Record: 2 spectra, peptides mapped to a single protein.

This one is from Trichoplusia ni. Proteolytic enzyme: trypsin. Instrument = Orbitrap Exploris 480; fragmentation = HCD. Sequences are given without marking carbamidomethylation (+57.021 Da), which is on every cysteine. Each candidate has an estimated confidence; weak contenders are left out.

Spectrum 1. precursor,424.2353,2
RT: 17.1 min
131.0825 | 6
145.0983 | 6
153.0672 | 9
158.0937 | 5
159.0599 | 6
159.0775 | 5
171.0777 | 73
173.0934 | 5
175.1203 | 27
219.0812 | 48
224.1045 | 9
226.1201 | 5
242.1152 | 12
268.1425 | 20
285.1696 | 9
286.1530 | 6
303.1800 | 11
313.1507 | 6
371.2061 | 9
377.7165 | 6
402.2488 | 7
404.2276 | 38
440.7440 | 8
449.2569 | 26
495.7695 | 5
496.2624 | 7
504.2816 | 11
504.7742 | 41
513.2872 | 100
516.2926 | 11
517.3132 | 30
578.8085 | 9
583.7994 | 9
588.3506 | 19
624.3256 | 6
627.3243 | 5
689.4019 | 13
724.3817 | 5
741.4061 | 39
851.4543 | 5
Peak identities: a2 = 131.08 | y1-NH3 = 158.09 | b2 = 159.08 | y1 = 175.12 | b3-H2O = 242.12 | b4-H2O = 313.15 | y4 = 404.23 | y5 = 517.31 | y6 = 588.35 | y7 = 689.40
Peptide: GTTAIGTAR
How sure: high

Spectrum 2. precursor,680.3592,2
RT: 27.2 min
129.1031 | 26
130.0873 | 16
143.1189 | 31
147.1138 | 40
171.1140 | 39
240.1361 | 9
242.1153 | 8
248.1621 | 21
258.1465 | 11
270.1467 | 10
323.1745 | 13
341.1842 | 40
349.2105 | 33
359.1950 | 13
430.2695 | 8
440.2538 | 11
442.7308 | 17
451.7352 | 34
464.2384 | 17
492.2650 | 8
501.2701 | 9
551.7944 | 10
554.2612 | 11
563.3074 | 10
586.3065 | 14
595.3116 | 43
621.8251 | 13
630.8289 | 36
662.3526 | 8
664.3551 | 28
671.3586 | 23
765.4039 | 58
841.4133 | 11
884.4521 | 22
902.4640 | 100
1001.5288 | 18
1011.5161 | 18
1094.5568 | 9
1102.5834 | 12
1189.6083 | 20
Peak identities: y1-H2O = 129.10 | y1-NH3 = 130.09 | a2 = 143.12 | y1 = 147.11 | b2 = 171.11 | b3-H2O = 240.14 | y2 = 248.16 | b3 = 258.15 | b4-H2O = 341.18 | y3 = 349.21 | b4 = 359.20 | b5-H2O = 440.25 | y8-H2O++ = 442.73 | y8++ = 451.74 | y4 = 464.24 | y9-H2O++ = 492.27 | y9++ = 501.27 | y10++ = 551.79 | y5 = 563.31 | y11-H2O++ = 586.31 | y11++ = 595.31 | y12-H2O++ = 621.83 | y12++ = 630.83 | y6 = 664.36 | precursor-H2O++ = 671.36 | y7 = 765.40 | y8-H2O = 884.45 | y8 = 902.46 | y9 = 1001.53 | b10 = 1011.52 | b11-H2O = 1094.56 | y10 = 1102.58 | y11 = 1189.61
Peptide: VASTVHTTVDTTK
How sure: high

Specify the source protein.
Perilipin-4-like isoform X1 (LOC113502218, A0A7E5WFK9).

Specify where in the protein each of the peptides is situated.
VASTVHTTVDTTK (491-503), GTTAIGTAR (579-587).

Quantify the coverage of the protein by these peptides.
2% coverage, from 22 of 1115 residues.